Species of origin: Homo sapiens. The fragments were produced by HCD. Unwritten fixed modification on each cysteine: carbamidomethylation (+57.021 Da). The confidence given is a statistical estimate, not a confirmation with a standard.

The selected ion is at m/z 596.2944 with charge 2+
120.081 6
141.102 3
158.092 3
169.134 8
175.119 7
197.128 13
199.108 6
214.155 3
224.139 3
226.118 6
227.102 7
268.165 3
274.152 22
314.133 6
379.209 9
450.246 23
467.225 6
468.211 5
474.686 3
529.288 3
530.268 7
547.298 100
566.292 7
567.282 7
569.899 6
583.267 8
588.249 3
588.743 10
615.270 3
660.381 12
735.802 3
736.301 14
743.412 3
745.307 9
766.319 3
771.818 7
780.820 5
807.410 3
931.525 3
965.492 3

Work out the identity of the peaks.
175.119,y1 +R
379.209,y3 +GF
450.246,y4 +A
547.298,y5 +P
274.152,y5^2+
660.381,y6 +L
807.410,y7 +M[+15.9949]
965.492,y9 +SA
227.102,b2 +PE
314.133,b3 +S
158.092,y1-NH3
530.268,y5-NH3
468.211,b5-CH4SO
199.108,a2
226.118,internal-PAG
120.081,immonium F

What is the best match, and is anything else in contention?
PESAM[+15.9949]LPAGFR (99%)

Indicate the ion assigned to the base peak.
What appears at m/z 547.298 is y5, namely the last 5 residues (PAGFR), charge 1+.

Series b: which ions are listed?
b2 and b3.

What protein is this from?
Tropomodulin-2 (TMOD2, Q9NZR1), residues 41 to 51.